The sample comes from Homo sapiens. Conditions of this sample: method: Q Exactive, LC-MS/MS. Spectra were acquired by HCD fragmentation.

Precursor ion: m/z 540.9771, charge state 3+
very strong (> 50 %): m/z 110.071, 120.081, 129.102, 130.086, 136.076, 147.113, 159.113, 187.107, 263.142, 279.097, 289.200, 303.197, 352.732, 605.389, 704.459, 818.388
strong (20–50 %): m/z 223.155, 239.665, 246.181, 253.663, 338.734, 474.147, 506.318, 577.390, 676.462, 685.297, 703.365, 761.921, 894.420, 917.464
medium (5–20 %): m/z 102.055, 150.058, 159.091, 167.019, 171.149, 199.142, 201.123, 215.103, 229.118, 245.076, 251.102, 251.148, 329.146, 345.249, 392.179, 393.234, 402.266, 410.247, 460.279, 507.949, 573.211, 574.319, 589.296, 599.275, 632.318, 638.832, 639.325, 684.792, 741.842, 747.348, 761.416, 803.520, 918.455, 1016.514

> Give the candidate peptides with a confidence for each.
VHRLVVVDENDVVK
Match probability: 0.90
Alternatives: nothing close

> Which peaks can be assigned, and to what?
immonium H (110.071); b5++ (303.197); b5 (605.389); y1 (147.113); y7 (818.388); y1-H2O (129.102); b6 (704.459); y1-NH3 (130.086); internal VD-CO (187.107); b6++ (352.732); y8 (917.464); b4 (506.318); internal DEND (474.147); a5 (577.390); y2 (246.181); y6 (703.365); b4++ (253.663); y13++ isotope (761.921); a6 (676.462); immonium E (102.055); internal DE (245.076); y4 (460.279); y13++ (761.416); internal VV-CO (171.149); y5 (574.319); b11++ (638.832); b3 (393.234); internal VD (215.103); y3 (345.249); b7 (803.520); y13+++ (507.949); y9 (1016.514); internal NDV (329.146); internal VV (199.142); b7++ (402.266)